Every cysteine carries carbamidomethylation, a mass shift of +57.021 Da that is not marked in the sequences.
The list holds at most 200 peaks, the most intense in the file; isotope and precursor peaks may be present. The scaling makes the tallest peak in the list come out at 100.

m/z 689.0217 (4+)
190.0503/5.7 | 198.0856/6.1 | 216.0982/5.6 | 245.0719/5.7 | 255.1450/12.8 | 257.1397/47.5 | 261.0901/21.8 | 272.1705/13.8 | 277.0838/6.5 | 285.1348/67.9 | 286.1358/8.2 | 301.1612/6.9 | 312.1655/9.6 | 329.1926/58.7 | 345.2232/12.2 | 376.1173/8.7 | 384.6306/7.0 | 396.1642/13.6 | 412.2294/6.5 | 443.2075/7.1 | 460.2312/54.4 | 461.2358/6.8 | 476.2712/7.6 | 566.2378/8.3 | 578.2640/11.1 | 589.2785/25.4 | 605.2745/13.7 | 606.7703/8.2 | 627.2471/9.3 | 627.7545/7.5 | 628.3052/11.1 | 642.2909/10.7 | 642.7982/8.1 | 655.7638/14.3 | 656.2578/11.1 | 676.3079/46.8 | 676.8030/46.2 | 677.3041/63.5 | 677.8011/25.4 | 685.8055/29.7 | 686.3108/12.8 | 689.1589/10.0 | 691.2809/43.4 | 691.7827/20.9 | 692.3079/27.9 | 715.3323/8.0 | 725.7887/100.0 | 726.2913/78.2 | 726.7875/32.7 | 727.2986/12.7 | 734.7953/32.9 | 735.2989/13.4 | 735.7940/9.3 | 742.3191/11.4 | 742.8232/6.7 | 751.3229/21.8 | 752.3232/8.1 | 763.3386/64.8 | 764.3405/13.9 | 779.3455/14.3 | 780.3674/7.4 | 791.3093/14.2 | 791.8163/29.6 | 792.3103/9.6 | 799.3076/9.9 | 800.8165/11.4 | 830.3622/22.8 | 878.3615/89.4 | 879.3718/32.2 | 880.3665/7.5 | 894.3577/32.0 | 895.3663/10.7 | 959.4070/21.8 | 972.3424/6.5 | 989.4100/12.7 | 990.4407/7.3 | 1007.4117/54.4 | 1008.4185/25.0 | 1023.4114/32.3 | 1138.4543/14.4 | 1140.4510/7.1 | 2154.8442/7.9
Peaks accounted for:
272.1705,y2 +PR
329.1926,y3 +G
460.2312,y4 +M
589.2785,y5 +E
676.3079,y6 +S
763.3386,y7 +S
878.3615,y8 +D
1007.4117,y9 +E
1138.4543,y10 +M
894.3577,y17²⁺
285.1348,b2 +HF
627.2471,b11²⁺
655.7638,b12²⁺ +G
691.2809,b13²⁺ +A
734.7953,b14²⁺ +S
255.1450,y2-NH3
312.1655,y3-NH3
443.2075,y4-NH3
989.4100,y9-H2O
2154.8442,y21-H2O
396.1642,b3-H2O
578.2640,b11-H3PO4²⁺
606.7703,b12-H3PO4²⁺
642.2909,b13-H3PO4²⁺
685.8055,b14-H3PO4²⁺
725.7887,b14-H2O²⁺
799.3076,b15-H2O²⁺
257.1397,a2
198.0856,internal-GAS-H2O
216.0982,internal-GAS
245.0719,internal-ED
261.0901,internal-ME
376.1173,internal-MED
286.1358,b2 iso1
461.2358,y4 iso1
627.7545,b11²⁺ iso1
642.7982,b13-H3PO4²⁺ iso1
656.2578,b12²⁺ iso1
686.3108,b14-H3PO4²⁺ iso1
691.7827,b13²⁺ iso1
726.2913,b14-H2O²⁺ iso1
726.7875,b14-H2O²⁺ iso2
727.2986,b14-H2O²⁺ iso3
735.2989,b14²⁺ iso1
735.7940,b14²⁺ iso2
764.3405,y7 iso1
879.3718,y8 iso1
880.3665,y8 iso2
1008.4185,y9 iso1
Match: HFES(ph)TGRASAEGASM(ox)MEDSSEMGPR
Conf.: uncertain
Could also be: HFESTGRAS(ph)AEGASM(ox)MEDSSEMGPR, outside chance; HFEST(ph)GRASAEGASMM(ox)EDSSEMGPR, outside chance; HFEST(ph)GRASAEGASM(ox)MEDSSEMGPR, outside chance
Localization is not certain.
Measured neutral mass: 2752.058 Da

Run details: The sample analysed here came from Xenopus tropicalis. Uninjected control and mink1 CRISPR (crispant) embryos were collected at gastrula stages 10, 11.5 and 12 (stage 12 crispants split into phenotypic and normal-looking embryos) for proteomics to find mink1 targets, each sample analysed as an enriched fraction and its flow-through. Conditions of this sample: material: whole embryo lysate, soluble fraction; genotype: mink1 crispant; treatment: Cas9 with mink1 sgRNA injection; time: stage 11.5. Acquisition was done on LTQ Orbitrap Elite.